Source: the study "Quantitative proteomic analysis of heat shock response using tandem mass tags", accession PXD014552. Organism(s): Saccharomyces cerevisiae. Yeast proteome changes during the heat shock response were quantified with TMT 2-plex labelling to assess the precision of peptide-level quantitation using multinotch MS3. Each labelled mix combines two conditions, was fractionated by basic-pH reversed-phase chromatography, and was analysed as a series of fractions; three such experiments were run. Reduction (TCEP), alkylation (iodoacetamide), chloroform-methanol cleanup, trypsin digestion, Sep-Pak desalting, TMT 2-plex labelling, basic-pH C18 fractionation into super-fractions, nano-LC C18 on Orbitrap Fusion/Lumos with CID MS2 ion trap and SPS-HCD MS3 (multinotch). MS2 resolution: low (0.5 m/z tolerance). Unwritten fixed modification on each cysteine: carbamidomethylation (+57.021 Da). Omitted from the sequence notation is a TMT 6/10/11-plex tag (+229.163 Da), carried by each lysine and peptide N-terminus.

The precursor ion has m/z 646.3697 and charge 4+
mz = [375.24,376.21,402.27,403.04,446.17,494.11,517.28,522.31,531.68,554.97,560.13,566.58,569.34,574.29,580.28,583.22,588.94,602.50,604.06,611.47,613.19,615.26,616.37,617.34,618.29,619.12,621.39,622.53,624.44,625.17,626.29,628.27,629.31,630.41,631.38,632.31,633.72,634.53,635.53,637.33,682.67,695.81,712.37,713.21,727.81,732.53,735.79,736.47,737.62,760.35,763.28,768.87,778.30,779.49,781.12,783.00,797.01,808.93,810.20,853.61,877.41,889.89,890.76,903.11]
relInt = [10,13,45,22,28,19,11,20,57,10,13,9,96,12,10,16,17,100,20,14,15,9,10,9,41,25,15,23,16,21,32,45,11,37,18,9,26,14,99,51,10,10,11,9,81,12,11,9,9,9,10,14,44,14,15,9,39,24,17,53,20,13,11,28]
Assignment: FKKDESGILVCTDVGAR (confidence 0.99)
Elemental formula: C105[13C]12H195N26[15N]3O33S
Monoisotopic mass: 2581.4506 Da
Mass error: -0.4 ppm
Matched intensity: 43%
From protein: ATP-dependent RNA helicase MSS116, mitochondrial (MSS116, P15424)
Position in protein: 422-438
Protein's organism: Saccharomyces cerevisiae
Observed mass: 2581.450 Da
Peak labels:
402.27	y4
517.28	y5
618.29	y6
778.30	y7
877.41	y8
624.44	y12²⁺
604.06	b4²⁺
797.01	b8²⁺
531.68	b8³⁺
853.61	b9²⁺
569.34	b9³⁺
903.11	b10²⁺
602.50	b10³⁺
727.81	b13³⁺
779.49	y7 iso1